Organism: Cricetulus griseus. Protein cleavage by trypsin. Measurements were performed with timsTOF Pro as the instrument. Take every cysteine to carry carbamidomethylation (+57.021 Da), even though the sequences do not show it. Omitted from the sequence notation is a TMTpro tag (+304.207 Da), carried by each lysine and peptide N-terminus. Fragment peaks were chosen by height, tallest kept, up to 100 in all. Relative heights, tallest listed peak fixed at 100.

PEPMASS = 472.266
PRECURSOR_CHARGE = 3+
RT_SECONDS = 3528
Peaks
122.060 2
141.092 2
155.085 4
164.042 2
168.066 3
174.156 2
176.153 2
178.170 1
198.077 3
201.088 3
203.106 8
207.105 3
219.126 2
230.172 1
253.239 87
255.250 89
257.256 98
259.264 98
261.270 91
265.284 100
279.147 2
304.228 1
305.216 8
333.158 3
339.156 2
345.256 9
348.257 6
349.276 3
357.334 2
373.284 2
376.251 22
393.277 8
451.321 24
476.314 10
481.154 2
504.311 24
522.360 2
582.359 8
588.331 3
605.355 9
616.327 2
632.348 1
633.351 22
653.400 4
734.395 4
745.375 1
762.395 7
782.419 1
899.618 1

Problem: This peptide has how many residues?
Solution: It has 7 residues.

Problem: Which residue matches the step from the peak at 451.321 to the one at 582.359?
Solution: Between the peaks lies a gap of 131.038, matching methionine (M), for which the residue mass is 131.040.

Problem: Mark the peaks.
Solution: intact tag at 305.22, a1 at 348.26, b1 at 376.25, y1 at 451.32, a2 at 476.31, b2 at 504.31, y2 at 582.36, a3 at 605.36, b3-NH3 at 616.33, b3 at 633.35, y3 at 653.40, a4 at 734.40, b4-NH3 at 745.38, b4 at 762.40

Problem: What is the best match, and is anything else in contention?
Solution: AQEEAMK (confident)

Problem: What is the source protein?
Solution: Intercellular adhesion molecule 1 (ICAM1, Q9ERF7), residues 515 to 521.

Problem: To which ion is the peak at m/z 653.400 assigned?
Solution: m/z 653.400 is due to y3, that is, the last 3 residues (AMK), charge 1+.